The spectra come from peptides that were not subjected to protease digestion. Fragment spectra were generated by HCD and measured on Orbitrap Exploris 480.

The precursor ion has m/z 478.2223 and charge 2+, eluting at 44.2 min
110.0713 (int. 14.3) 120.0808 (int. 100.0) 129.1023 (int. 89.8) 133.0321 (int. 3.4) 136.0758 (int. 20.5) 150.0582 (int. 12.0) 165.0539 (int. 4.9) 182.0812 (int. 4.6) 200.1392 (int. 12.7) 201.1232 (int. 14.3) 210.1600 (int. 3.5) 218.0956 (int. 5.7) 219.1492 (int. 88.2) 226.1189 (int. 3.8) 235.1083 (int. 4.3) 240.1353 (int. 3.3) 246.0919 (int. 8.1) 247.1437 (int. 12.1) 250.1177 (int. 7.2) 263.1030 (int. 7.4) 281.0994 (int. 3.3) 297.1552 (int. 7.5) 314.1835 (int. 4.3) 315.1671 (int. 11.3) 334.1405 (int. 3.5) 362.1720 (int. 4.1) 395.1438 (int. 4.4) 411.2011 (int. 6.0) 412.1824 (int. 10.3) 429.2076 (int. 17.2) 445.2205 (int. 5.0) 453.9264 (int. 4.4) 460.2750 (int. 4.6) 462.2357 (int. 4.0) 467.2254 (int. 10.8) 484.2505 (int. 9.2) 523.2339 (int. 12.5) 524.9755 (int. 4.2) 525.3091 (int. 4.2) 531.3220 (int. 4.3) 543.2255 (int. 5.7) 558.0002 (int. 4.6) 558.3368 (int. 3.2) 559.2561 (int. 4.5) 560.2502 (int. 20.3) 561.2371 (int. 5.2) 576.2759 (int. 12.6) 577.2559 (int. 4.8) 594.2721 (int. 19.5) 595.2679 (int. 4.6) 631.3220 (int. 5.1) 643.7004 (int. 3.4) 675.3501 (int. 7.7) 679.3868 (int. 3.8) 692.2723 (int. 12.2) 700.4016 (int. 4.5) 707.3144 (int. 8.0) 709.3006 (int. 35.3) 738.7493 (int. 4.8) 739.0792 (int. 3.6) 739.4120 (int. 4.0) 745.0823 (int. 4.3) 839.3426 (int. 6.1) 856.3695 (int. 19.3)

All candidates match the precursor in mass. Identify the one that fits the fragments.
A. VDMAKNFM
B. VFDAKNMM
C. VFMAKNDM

B
Ion types: b and y; matched: 2 for A, 10 for B and 4 for C.

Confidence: very strong, 99%
Ion assignments:
mz,ion
120.0808,imm F
150.0582,y1
200.1392,int. AK
218.0956,int. NM-CO
219.1492,a2
235.1083,int. FD-CO
246.0919,int. NM
247.1437,b2
263.1030,int. FD
281.0994,y2
314.1835,int. AKN
315.1671,int. DAK
334.1405,int. FDA
362.1720,b3
395.1438,y3
429.2076,int. DAKN
445.2205,int. AKNM
462.2357,int. FDAK
523.2339,y4
577.2559,y5-NH3
594.2721,y5
675.3501,b6
692.2723,y6-NH3
709.3006,y6
839.3426,y7-NH3
856.3695,y7